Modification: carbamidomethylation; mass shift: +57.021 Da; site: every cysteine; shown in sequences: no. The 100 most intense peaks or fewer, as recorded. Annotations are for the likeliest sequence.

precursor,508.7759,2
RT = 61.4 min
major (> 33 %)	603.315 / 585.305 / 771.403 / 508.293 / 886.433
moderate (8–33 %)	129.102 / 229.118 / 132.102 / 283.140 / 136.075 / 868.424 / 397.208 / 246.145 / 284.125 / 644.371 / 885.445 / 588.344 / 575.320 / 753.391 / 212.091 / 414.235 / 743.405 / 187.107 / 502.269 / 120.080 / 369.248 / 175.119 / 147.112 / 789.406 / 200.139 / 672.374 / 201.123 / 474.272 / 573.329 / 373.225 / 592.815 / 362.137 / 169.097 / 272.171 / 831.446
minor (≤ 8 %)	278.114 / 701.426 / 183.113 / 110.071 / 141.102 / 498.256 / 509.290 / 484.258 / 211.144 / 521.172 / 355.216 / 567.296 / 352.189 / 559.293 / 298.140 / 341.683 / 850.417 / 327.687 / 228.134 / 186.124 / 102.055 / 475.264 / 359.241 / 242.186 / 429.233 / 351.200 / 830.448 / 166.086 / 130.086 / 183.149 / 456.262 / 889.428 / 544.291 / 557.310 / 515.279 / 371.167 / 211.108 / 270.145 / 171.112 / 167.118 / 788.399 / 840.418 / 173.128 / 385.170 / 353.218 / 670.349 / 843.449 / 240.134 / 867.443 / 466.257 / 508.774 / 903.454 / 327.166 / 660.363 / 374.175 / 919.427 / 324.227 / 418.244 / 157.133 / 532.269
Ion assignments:
132.10 y1 +L
246.15 y2 +N
414.24 y4 +PA
515.28 y5 +T
242.19 b2 +KL
373.23 b3 +M
502.27 b4 +E
603.32 b5 +T
771.40 b7 +PA
885.45 b8 +N
228.13 y2-H2O
229.12 y2-NH3
397.21 y4-NH3
498.26 y5-NH3
355.22 b3-H2O
484.26 b4-H2O
585.31 b5-H2O
341.68 b6-H2O(2+)
753.39 b7-H2O
867.44 b8-H2O
868.42 b8-NH3
474.27 a4
575.32 a5
743.41 a7
508.77 prec(2+)
141.10 internal PA-CO
169.10 internal PA
270.15 internal TPA
283.14 internal PAN
362.14 internal MET
374.18 internal LME
102.06 immonium E
Potential peptides:
1) KLMETPANL (almost certain)
Modified residues: none; Elemental formula: C44H77N11O14S; Calculated mass: 1015.5372 Da; Precursor mass error: +0.0 ppm; Neutral mass: 1015.537 Da; Specificity: one end was not made by the enzyme; Order taken from the database: K1-L2, P6-A7

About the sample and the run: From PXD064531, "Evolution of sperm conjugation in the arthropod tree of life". The digesting enzyme was trypsin. Recorded on Orbitrap Fusion Lumos.